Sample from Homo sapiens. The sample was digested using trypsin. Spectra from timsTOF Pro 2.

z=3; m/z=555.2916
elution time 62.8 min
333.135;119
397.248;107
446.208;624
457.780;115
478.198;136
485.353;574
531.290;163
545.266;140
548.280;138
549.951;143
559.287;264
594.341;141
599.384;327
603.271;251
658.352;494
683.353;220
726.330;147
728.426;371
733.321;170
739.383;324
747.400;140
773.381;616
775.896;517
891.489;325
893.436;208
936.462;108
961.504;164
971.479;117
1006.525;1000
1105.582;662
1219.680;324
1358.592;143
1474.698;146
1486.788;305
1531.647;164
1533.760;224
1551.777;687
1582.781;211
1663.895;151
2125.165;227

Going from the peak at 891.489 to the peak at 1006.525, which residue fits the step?
The residue matching the gap of 115.036 is aspartate (D), residue mass 115.027.

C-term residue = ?
Residue: lysine (K).

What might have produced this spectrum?
LGQM(ox)IVDYENPLKK
Chance of being right: 0.99
Runners-up: nothing close

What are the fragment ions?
{"599.384": "y5", "728.426": "y6", "891.489": "y7", "1006.525": "y8", "1105.582": "y9", "683.353": "y11^2+", "775.896": "y13^2+", "446.208": "b4", "559.287": "b5", "658.352": "b6", "773.381": "b7", "1486.788": "y13-CH4SO", "1533.760": "y13-NH3", "531.290": "a5"}

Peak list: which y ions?
y5, y6, y7, y8, y9, y11 and y13.